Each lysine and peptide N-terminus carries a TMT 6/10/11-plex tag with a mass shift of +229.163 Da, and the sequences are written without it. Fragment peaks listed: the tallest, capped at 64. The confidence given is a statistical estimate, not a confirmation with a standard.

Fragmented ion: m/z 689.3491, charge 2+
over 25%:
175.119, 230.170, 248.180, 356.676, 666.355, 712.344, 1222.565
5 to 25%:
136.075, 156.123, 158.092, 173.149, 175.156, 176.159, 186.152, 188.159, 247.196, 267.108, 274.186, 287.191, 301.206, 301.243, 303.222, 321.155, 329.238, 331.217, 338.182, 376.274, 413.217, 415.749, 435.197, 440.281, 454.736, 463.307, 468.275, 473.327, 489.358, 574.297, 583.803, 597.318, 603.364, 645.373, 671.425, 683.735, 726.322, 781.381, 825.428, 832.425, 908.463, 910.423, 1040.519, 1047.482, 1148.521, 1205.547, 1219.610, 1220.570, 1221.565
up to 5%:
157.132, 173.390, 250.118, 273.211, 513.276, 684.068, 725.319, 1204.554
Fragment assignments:
- whole tag, 230.17
- y1, 175.12
- y5, 666.36
- b4, 712.34
- b4 2+, 356.68
- b1, 331.22
- y8, 1047.48
- y6, 781.38
- b6-H2O 2+, 454.74
- y1-NH3, 158.09
- y7, 910.42
- imm(Y), 136.08
- a1, 303.22
- b2, 468.28
- b3, 597.32
- b7, 1040.52
- y3-NH3, 435.20
- y2-NH3, 321.16
- y2, 338.18
- internal HE, 267.11
- b5, 825.43
- b5 2+, 413.22
- b6-H2O, 908.46
- a2, 440.28
Candidates:
1) THEDLTNYR: 0.99
Modifications: only the fixed ones
Calculated monoisotopic mass: 1376.6887 Da
Mass error: -3.7 ppm
Explained intensity: 57%
Bonds covered: 7 of 8
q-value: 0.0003
Protein: General odorant-binding protein 99b (Obp99b, Q9VAI6)
Residues: 29-37
Protein's organism: Drosophila melanogaster
Neutral mass: 1376.684 Da
Stretches of unproven order: T6-N7

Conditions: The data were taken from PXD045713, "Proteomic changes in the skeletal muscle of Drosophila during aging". Material from Drosophila melanogaster was analysed. The sample: run type: fraction series; strain: w1118; material: thorax (skeletal muscle), male; mixed conditions: age 1 week and 8 weeks; fraction: 4. Protein cleavage by trypsin. Run on Orbitrap Fusion, fragmented with HCD.